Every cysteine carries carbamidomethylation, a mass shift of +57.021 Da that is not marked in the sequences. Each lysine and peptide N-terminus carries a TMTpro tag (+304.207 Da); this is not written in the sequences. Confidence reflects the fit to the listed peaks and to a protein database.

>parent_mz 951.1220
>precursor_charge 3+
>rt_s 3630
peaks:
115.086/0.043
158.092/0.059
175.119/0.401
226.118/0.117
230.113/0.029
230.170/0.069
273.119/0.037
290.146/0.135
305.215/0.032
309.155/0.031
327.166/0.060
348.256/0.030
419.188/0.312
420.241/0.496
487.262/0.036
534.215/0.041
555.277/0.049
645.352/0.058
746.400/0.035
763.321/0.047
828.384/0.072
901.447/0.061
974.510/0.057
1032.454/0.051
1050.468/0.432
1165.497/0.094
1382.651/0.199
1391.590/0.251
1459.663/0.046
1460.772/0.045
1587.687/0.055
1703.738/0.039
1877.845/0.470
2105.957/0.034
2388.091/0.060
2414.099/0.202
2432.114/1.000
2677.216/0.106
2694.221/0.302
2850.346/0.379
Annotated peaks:
ion	m/z
y22	2432.11
b1	420.24
y17	1877.85
y9	1050.47
y1	175.12
y3	419.19
y12	1391.59
y22-18	2414.10
y2	290.15
int PQ	226.12
b22	2677.22
y10	1165.50
b14^2	901.45
int PQT	327.17
y1-17	158.09
b3	645.35
b6	974.51
y14-17	1587.69
y9-18	1032.45
int PQTLD	555.28
y6	763.32
b11	1460.77
y4	534.22
y2-17	273.12
b4	746.40
y19	2105.96
intact tag	305.22
int PQT-18	309.16
int QT	230.11
Sequence: DPQTLDSSVGRPEDSSLTQDEDR
Estimated confidence: 99%
Also possible: nothing close
Modified residues: only the fixed ones | Elemental formula: C109[13C]7H188N32[15N]2O49 | Calculated mass: 2850.3440 Da | Mass error: +0.1 ppm | Share of listed intensity explained: 79% | Bonds covered: 12 of 22 | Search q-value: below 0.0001 | From protein: Macrophage colony-stimulating factor 1 (Csf1, P07141) | Location: 524-546 | Organism: Mus musculus | Measured neutral mass: 2850.344 Da | Order not fixed by the main ion series: P2-Q3, L5-D6, S7-R11, P12-E13, S15-L17, T18-Q19

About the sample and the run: Organism(s): Mus musculus. The sample: material: chondrocytes; extract: total protein (unenriched); fraction: 06. The proteins had been digested by trypsin. Which instrument? Orbitrap Fusion Lumos.